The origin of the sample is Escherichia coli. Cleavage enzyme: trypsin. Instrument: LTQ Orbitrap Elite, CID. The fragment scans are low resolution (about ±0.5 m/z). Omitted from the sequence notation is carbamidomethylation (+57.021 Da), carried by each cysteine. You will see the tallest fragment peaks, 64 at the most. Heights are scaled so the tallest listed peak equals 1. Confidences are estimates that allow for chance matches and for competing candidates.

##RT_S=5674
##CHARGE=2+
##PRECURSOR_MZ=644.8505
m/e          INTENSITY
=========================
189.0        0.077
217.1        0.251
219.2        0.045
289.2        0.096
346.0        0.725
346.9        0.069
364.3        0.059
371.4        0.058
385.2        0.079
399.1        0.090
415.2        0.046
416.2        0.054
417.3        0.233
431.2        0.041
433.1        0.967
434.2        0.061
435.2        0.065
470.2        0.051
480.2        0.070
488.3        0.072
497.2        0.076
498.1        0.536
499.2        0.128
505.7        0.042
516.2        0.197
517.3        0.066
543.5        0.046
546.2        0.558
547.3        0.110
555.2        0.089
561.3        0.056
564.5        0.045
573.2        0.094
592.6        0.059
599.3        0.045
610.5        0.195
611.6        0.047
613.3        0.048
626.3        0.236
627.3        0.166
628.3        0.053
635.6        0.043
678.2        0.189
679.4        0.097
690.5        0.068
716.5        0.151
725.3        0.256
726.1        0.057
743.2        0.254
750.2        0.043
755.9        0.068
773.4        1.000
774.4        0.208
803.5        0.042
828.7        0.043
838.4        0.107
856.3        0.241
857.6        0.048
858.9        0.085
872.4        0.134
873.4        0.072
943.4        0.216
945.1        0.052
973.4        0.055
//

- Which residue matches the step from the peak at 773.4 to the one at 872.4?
  The separation is 99.0, consistent with valine (V) at residue mass 99.1.

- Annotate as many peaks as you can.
  * 289.2 = y2
* 346.0 = y3
* 433.1 = y4
* 546.2 = y5
* 773.4 = y8
* 872.4 = y9
* 973.4 = y10
* 417.3 = b4
* 516.2 = b5
* 573.2 = b6
* 743.2 = b8
* 856.3 = b9
* 943.4 = b10
* 415.2 = y4-H2O
* 416.2 = y4-NH3
* 399.1 = b4-H2O
* 498.1 = b5-H2O
* 555.2 = b6-H2O
* 626.3 = b7-H2O
* 725.3 = b8-H2O
* 838.4 = b9-H2O
* 434.2 = y4 13C
* 499.2 = b5-H2O 13C
* 517.3 = b5 13C
* 547.3 = y5 13C
* 726.1 = b8-H2O 13C
* 774.4 = y8 13C
* 873.4 = y9 13C

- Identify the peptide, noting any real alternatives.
  SDLTVGAVLSGNR
Probability correct: 0.99
Alternative assignments: none close

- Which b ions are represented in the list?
  b4, b5, b6, b8, b9 and b10.